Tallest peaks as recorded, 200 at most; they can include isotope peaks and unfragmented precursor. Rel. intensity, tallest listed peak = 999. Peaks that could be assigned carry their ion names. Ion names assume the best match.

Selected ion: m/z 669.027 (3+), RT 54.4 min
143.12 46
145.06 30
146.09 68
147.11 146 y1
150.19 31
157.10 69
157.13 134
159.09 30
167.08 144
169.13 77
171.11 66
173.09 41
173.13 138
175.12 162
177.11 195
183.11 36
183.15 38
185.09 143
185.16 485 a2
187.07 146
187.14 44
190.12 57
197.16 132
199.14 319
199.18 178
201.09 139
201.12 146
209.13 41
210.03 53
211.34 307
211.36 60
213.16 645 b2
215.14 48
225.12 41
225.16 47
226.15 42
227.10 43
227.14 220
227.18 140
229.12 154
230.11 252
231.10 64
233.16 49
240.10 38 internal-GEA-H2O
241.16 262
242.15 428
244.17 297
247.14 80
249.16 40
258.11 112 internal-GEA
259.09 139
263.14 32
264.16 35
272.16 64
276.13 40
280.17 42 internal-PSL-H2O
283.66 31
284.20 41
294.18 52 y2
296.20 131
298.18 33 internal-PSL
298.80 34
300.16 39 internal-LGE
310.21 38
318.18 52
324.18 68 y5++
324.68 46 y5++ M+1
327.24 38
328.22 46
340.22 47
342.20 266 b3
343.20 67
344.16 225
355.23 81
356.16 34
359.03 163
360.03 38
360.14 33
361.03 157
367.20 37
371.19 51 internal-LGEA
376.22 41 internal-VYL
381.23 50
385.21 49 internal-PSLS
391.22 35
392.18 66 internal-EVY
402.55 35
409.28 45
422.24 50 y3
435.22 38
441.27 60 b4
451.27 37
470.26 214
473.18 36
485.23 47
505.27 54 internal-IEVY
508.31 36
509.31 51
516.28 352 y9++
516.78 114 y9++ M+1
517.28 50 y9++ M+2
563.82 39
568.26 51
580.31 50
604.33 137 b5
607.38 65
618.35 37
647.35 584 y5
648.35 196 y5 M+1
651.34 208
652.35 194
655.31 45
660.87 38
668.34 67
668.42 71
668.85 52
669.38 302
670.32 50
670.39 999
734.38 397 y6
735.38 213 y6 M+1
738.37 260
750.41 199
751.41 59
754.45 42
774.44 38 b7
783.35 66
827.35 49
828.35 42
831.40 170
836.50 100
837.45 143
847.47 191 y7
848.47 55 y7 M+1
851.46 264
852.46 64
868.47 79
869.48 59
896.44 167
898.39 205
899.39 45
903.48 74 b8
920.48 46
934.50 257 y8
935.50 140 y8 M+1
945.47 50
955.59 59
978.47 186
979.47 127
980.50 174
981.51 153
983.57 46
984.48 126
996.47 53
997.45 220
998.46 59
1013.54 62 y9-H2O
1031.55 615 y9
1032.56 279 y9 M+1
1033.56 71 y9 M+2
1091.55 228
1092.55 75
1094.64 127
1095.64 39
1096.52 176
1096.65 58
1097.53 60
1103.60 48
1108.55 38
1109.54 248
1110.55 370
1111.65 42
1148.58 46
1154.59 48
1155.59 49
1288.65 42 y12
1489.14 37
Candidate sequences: {"VIEVYLGEAPSLSPQQFK": "very strong, 99%"}
Mods: none
Chemical formula: C93H145N21O28
Calculated monoisotopic mass: 2004.0568 Da
Share of listed intensity explained: 30%
Cleavages seen: 15 of 17
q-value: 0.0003
Protein: High-affinity branched-chain amino acid transport ATP-binding protein (livG, Q55614)
Location: 238-255
Species: Synechocystis sp.
Precursor neutral mass: 2004.059 Da
Probably mixed in: LQIIDGIIPEPK/2 at m/z 668.40, with b2 242.15, y2 244.17, b3 355.23, y4 470.26, y8 868.47, y10 1094.64

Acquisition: This one is from Synechocystis sp. PCC 6803 substr. GT-I. Enzyme used for proteolysis: trypsin. Tandem mass spectra were obtained on Q Exactive HF by means of HCD fragmentation.